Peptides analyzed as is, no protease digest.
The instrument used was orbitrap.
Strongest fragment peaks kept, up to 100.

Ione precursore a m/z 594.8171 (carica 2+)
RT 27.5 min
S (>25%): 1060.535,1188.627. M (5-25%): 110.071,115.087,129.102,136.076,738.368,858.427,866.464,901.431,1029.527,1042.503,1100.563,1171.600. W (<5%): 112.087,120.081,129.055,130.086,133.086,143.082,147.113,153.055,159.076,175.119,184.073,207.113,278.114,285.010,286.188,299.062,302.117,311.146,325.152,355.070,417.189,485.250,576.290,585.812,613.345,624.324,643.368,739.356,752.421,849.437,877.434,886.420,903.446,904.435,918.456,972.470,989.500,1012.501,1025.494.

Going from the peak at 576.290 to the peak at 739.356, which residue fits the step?
They sit 163.066 apart, and that matches tyrosine (Y) (residue mass 163.063).

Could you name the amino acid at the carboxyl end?
That is lysine (K).

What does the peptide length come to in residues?
9 residues in total.

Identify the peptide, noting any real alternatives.
AAYNRYFRK, probability 99%

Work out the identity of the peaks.
112.087 = Imm-R-NH3; 115.087 = a2+; 120.081 = Imm-F; 129.102 = y1-H2O+; 130.086 = y1-NH3+; 136.076 = Imm-Y; 143.082 = b2+; 147.113 = y1+; 286.188 = y2-NH3+; 576.290 = b5+; 585.812 = parent-H2O++; 613.345 = y4+; 739.356 = b6+; 752.421 = y5-NH3+; 858.427 = a7+; 866.464 = y6-NH3+; 886.420 = b7+; 1025.494 = b8-NH3+; 1029.527 = y7-NH3+; 1100.563 = y8-NH3+; 1188.627 = parent+

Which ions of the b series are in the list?
b2, b5, b6 and b7.

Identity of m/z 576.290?
The identity of the m/z 576.290 peak is b5+: the first 5 residues (AAYNR), charge 1+.

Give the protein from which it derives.
Matrix Gla protein (MGP, P08493), residues 90 to 98.